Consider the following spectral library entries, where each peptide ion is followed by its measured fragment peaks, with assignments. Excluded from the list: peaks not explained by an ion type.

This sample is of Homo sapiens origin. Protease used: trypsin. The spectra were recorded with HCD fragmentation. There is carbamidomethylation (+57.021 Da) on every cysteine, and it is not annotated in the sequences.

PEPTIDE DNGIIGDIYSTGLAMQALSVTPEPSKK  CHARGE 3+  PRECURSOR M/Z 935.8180
1844.986 (2) y18
1656.908 (4) y16
1486.798 (10) y14
1415.761 (10) y13
1284.720 (7) y12
1267.695 (3) y12-NH3
1203.641 (18) y23^2+
1156.660 (11) y11
1147.094 (20) y22^2+
1138.590 (3) y22-NH3^2+
1118.583 (4) y21^2+
1085.623 (11) y10
1061.071 (5) y20^2+
1004.528 (11) y19^2+
972.538 (20) y9
922.995 (8) y18^2+
885.506 (6) y8
879.475 (3) y17^2+
828.956 (3) y16^2+
786.437 (25) y7
685.392 (30) y6
539.284 (4) internal-PEPSK
513.271 (4) b5
496.244 (3) b5-NH3
485.273 (3) a5
459.294 (26) y4
449.204 (4) internal-GDIY
441.285 (2) y4-H2O
400.184 (33) b4
399.225 (3) internal-IIGD
383.156 (10) b4-NH3
382.173 (7) b4-H2O
372.189 (25) a4
371.230 (5) internal-ALSV
313.187 (9) internal-QAL
287.099 (100) b3
286.140 (13) internal-IGD
285.157 (5) internal-NGI
275.208 (2) y2
270.069 (3) b3-NH3
269.089 (16) b3-H2O
230.078 (43) b2
213.051 (4) b2-NH3
212.067 (5) b2-H2O
202.083 (2) a2
172.072 (2) internal-NG
171.113 (2) internal-GI
143.118 (3) internal-GI-CO
136.076 (4) imm Y
129.103 (3) y1-H2O
Match confidence: almost certain, 99%

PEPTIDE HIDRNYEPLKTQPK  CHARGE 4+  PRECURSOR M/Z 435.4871
1138.575 (4) b9
928.427 (20) b7
811.505 (8) y7
799.386 (7) b6
714.448 (3) y6
601.368 (49) y5
583.358 (6) y5-H2O
569.786 (7) b9^2+
568.349 (3) internal-PLKTQ
563.262 (3) internal-RNYE
549.239 (3) internal-DRNY
513.244 (21) b8^2+
473.273 (60) y4
464.718 (27) b7^2+
455.265 (3) y4-H2O
406.256 (12) y7^2+
372.225 (7) y3
366.178 (4) b3
358.209 (6) internal-KTQ
355.196 (12) y3-NH3
354.215 (8) y3-H2O
348.164 (2) b3-H2O
339.240 (3) internal-PLK
251.150 (27) b2
244.166 (68) y2
230.114 (10) internal-TQ
226.155 (26) y2-H2O
223.156 (32) a2
212.103 (3) internal-TQ-H2O
211.144 (7) internal-PL
183.149 (15) internal-PL-CO
147.113 (17) y1
136.076 (7) imm Y
130.086 (10) y1-NH3
129.103 (100) y1-H2O
110.072 (55) imm H
Match confidence: almost certain, 99%

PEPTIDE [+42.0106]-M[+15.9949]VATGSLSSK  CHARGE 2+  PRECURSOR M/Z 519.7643
849.478 (38) y9
831.467 (7) y9-H2O
750.409 (34) y8
732.399 (7) y8-H2O
679.371 (34) y7
661.364 (3) y7-H2O
578.321 (15) y6
487.767 (1) precursor-CH4SO^2+
434.267 (4) y4
360.163 (6) b3
321.181 (11) y3
296.165 (1) b3-CH4SO
289.125 (22) b2
261.130 (2) a2
234.148 (5) y2
190.056 (100) b1
173.094 (3) internal-AT
171.115 (4) internal-VA
162.061 (7) a1
147.115 (3) y1
143.120 (3) internal-VA-CO
129.104 (4) y1-H2O
Match confidence: almost certain, 99%